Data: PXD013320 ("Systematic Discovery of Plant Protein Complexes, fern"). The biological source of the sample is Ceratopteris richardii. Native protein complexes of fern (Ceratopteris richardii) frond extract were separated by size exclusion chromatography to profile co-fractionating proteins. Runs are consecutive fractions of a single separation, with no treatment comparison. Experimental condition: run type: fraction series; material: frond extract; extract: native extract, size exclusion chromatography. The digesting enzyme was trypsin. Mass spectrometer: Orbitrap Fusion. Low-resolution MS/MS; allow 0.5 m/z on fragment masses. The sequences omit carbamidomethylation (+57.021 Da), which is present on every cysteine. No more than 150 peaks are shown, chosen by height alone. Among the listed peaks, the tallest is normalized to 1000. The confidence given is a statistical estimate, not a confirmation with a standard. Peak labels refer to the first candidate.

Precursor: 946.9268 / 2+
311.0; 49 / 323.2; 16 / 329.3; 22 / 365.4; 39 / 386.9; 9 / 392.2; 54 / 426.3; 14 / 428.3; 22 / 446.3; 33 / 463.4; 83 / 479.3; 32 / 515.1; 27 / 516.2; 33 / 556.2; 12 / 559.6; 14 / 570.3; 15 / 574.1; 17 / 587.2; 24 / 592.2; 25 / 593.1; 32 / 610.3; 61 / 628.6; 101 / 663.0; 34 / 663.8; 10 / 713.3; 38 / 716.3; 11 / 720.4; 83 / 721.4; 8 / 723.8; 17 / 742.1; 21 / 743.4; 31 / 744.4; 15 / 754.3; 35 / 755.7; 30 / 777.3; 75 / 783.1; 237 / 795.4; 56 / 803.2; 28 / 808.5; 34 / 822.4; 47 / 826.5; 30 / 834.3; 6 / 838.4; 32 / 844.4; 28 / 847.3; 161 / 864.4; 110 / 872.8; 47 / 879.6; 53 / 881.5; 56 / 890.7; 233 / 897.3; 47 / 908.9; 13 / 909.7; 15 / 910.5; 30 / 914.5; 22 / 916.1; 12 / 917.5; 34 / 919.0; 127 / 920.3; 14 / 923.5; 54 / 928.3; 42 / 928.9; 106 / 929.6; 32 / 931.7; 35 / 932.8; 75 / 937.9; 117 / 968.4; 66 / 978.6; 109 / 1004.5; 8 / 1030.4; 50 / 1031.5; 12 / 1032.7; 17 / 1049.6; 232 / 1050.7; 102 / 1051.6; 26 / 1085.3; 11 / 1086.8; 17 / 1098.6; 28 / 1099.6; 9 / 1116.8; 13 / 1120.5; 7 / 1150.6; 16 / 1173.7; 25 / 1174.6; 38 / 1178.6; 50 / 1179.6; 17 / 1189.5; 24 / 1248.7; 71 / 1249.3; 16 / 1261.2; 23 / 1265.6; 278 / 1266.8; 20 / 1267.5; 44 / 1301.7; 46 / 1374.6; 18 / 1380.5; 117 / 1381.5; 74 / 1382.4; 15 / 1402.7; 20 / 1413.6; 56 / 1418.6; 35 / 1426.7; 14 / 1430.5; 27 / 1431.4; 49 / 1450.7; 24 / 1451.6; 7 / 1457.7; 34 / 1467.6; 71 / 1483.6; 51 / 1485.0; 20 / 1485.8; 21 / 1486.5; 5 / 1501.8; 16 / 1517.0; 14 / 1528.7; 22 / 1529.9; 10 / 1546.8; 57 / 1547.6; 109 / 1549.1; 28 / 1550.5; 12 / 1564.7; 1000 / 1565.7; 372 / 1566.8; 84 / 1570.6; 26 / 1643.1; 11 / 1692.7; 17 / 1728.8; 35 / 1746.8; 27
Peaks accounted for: y4 at 392.2; y5 +A at 463.4; y6 +E at 592.2; y8 +GA at 720.4; y9 +G at 777.3; y10 +S at 864.4; y11 +N at 978.6; y12 +A at 1049.6; y13 +E at 1178.6; y14 +S at 1265.6; y15 +D at 1380.5; y16 +S at 1467.6; y17 +P at 1564.7; y17++ at 783.1; y19++ +SK at 890.7; b3 +[Acetyl]-ASK at 329.3; b6 +PSD at 628.6; b8 +SE at 844.4; b12 at 1173.7; b14 +GA at 1301.7; b19 at 1746.8; y5-NH3 at 446.3; y16-NH3 at 1450.7; y17-H2O at 1546.8; y17-NH3 at 1547.6; b6-H2O at 610.3; b8-H2O at 826.5; b11-H2O at 1098.6; b15-NH3 at 1413.6; b16-H2O at 1483.6; b17-H2O at 1570.6; b19-H2O at 1728.8; a15 at 1402.7; y18++ or y10-NH3 at 847.3; p-H2O++ at 937.9; y8 M+1 at 721.4; y12 M+1 at 1050.7; y13 M+1 at 1179.6; y15 M+1 at 1381.5; y16-NH3 M+1 at 1451.6; y17 M+1 at 1565.7
Putative peptide: [Acetyl]-ASKPSDSEANSGGAEASGTK (very strong)
Modified residues: acetylation on the N-terminus
Formula: C74H121N23O35
Monoisotopic mass: 1891.8395 Da
Matched intensity: 63%
Bonds covered: 15 of 19
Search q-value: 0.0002
Source protein: STI1/HOP DP domain-containing protein (KP509_17G075600, A0A8T2SWX1)
Protein's organism: Ceratopteris richardii